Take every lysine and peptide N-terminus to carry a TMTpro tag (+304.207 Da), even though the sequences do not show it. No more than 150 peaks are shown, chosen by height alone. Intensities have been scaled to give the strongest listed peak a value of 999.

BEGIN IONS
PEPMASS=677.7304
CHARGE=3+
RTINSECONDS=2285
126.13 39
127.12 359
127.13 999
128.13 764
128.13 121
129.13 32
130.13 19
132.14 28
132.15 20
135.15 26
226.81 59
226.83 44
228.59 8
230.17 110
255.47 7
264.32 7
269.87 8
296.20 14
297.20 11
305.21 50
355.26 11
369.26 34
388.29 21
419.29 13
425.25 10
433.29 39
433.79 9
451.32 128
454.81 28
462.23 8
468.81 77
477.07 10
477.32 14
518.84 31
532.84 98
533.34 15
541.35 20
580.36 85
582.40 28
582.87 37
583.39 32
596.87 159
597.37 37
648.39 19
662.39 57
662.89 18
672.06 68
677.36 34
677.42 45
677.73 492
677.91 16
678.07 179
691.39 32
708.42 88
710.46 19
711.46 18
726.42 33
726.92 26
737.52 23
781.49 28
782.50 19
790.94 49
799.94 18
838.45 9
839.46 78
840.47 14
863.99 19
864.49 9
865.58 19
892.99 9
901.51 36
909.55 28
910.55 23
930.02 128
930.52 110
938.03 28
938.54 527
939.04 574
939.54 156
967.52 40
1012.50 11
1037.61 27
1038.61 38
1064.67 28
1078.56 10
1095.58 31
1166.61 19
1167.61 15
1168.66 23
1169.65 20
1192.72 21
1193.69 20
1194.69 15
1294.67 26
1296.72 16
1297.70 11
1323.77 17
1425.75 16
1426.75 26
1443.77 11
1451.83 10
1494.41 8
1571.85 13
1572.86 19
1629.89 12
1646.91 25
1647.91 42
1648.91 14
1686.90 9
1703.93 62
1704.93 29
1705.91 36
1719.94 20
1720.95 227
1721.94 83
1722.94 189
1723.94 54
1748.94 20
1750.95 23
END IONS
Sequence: KQAQQMQEK (0.99)
Modifications: only the fixed ones
Calculated monoisotopic mass: 2030.1764 Da
Intensity explained: 56%
Cleavages seen: 8 of 8
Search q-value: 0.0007
Termini: one end was not made by the enzyme
Fragment matches: 451.32 (y1) | 580.36 (y2) | 708.42 (y3) | 839.46 (y4) | 967.52 (y5) | 1095.58 (y6) | 1166.61 (y7) | 1294.67 (y8) | 737.52 (b1) | 369.26 (b1^2) | 865.58 (b2) | 433.29 (b2^2) | 468.81 (b3^2) | 1064.67 (b4) | 532.84 (b4^2) | 1192.72 (b5) | 596.87 (b5^2) | 1323.77 (b6) | 662.39 (b6^2) | 1451.83 (b7) | 726.42 (b7^2) | 790.94 (b8^2) | 691.39 (y3-NH3) | 1078.56 (y6-NH3) | 672.06 (parent-NH3^3) | 677.73 (parent^3) | 305.21 (intact tag) | 126.13 (reporter) | 127.12 (reporter) | 127.13 (reporter) | 128.13 (reporter) | 128.13 (reporter) | 129.13 (reporter) | 130.13 (reporter) | 132.14 (reporter) | 132.15 (reporter) | 135.15 (reporter) | 433.79 (b2^2+i) | 533.34 (b4^2+i) | 597.37 (b5^2+i) | 662.89 (b6^2+i) | 678.07 (parent^3+i) | 726.92 (b7^2+i) | 840.47 (y4+i) | 1167.61 (y7+i)

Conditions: Digestion enzyme: trypsin. MS/MS acquired on Orbitrap Fusion Lumos.